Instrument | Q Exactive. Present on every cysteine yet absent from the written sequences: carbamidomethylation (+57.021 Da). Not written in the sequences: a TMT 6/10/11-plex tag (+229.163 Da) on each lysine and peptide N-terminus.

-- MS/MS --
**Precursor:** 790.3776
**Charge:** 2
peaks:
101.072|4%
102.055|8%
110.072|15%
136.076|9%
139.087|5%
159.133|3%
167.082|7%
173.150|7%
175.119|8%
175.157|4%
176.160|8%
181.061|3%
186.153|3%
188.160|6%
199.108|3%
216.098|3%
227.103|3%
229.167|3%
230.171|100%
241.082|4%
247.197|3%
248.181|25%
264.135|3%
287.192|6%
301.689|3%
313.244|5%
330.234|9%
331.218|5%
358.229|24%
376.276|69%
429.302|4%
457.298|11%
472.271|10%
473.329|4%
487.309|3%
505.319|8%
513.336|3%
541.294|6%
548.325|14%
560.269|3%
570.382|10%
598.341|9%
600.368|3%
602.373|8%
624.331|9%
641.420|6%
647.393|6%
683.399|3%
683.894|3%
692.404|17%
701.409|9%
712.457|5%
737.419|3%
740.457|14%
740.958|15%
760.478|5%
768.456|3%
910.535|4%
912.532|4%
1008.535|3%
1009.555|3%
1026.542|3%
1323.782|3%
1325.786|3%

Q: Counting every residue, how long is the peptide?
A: 9 amino acid residues.

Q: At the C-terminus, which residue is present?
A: It is lysine (K).

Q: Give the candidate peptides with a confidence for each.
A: QNS[Phospho]T[Phospho]LVGDK, probability 0.99

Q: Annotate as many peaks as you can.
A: 101.072: Imm-Q; 230.171: whole tag; 330.234: a1; 358.229: b1; 376.276: y1; 472.271: b2; 541.294: b3-H3PO4; 548.325: y3; 647.393: y4; 760.478: y5